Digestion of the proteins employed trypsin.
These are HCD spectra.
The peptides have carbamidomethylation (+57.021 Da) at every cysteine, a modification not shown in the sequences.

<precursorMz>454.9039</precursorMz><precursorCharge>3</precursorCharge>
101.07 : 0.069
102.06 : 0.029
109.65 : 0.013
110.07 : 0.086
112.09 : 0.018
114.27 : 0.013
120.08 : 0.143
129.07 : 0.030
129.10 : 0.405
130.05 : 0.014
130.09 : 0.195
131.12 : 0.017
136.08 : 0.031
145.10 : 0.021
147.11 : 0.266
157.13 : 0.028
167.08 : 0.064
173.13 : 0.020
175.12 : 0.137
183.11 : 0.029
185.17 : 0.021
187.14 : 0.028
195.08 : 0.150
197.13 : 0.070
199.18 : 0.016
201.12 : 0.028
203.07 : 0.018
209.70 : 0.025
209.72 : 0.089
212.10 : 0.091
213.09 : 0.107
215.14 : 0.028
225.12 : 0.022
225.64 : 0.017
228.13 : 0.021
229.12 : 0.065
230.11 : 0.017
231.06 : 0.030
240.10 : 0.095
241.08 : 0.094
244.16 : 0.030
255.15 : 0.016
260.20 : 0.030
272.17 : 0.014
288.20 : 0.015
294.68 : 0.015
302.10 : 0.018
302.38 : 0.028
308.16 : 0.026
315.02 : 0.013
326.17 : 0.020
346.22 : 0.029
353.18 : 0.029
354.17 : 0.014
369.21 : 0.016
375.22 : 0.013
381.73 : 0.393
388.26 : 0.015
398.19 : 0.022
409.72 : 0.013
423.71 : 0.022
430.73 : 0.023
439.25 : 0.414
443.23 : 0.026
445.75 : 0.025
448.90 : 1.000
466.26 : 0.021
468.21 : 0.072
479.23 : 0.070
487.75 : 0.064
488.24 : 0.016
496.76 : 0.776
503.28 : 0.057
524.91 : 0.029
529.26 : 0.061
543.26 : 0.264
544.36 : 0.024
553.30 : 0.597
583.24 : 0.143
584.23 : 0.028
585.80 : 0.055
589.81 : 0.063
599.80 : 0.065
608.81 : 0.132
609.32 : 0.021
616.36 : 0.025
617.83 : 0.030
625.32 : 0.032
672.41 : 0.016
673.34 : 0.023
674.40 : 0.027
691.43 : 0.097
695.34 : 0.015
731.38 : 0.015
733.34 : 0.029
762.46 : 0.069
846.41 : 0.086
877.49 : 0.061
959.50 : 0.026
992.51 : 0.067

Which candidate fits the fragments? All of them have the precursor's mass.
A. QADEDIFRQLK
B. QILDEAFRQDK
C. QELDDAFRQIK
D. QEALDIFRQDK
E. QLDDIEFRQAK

QELDDAFRQIK (C).

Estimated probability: 99%
Annotated peaks: 147.11 = y1 +K, 260.20 = y2 +I, 388.26 = y3 +Q, 544.36 = y4 +R, 691.43 = y5 +F, 346.22 = y5 2+, 762.46 = y6 +A, 381.73 = y6 2+, 877.49 = y7 +D, 439.25 = y7 2+, 992.51 = y8 +D, 496.76 = y8 2+, 553.30 = y9 2+ +L, 617.83 = y10 2+ +E, 129.10 = y1-H2O, 130.09 = y1-NH3, 674.40 = y5-NH3, 430.73 = y7-NH3 2+, 487.75 = y8-H2O 2+, 608.81 = y10-H2O 2+, 240.10 = b2-H2O, 241.08 = b2-NH3, 353.18 = b3-H2O, 354.17 = b3-NH3, 468.21 = b4-H2O, 583.24 = b5-H2O, 479.23 = b8-H2O 2+, 543.26 = b9-H2O 2+, 599.80 = b10-H2O 2+, 101.07 = a1, 230.11 = a2, 448.90 = precursor-H2O 3+, 201.12 = int(LD-CO), 203.07 = int(DD-CO), 229.12 = int(LD), 231.06 = int(DD), 102.06 = imm. E, 112.09 = imm. R-NH3, 120.08 = imm. F